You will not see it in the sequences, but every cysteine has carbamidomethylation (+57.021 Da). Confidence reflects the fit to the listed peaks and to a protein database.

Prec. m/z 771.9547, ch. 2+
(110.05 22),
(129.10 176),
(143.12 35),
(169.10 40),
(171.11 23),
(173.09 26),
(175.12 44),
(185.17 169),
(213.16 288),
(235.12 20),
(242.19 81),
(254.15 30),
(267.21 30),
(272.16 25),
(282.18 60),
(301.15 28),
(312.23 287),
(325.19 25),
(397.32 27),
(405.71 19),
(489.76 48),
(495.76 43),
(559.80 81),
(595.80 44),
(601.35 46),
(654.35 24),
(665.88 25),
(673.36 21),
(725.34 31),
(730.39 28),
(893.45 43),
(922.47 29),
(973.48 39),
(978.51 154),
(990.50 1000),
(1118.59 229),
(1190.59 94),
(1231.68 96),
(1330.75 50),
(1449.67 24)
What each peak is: 175.12 -> y1 +R; 601.35 -> y5; 730.39 -> y6 +E; 893.45 -> y7 +Y; 990.50 -> y8 +P; 495.76 -> y8^2+; 1118.59 -> y9 +K; 559.80 -> y9^2+; 1231.68 -> y10 +I; 1330.75 -> y11 +V; 665.88 -> y11^2+; 213.16 -> b2 +LV; 312.23 -> b3 +V; 973.48 -> y8-NH3; 185.17 -> a2; 242.19 -> internal-IK
Best match: LVVIKPYEANQLR (near certain)
Mass error: +1.2 ppm | Intensity explained: 71% | Cleavages seen: 8 of 12 | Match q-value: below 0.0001 | Taxon: Mycobacterium tuberculosis | Neutral mass: 1541.895 Da | Residues whose order the peaks leave open: L1-V2, A9-L12
Probably co-isolated: AVTAQPALISGDPDPAHNEVVGR (3+, m/z 772.07): 171.11 -> b2; 272.16 -> b3; 673.36 -> y6; 978.51 -> y9; 1190.59 -> y11; 1449.67 -> y14

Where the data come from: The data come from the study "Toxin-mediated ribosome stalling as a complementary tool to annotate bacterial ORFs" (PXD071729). organism=Mycobacterium tuberculosis H37Rv. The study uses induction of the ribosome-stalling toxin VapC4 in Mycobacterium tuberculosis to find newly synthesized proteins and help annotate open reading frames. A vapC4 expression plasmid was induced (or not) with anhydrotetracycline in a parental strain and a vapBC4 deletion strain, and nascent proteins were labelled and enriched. The proteins underwent trypsin digestion. Mass spectrometer used: Orbitrap Eclipse.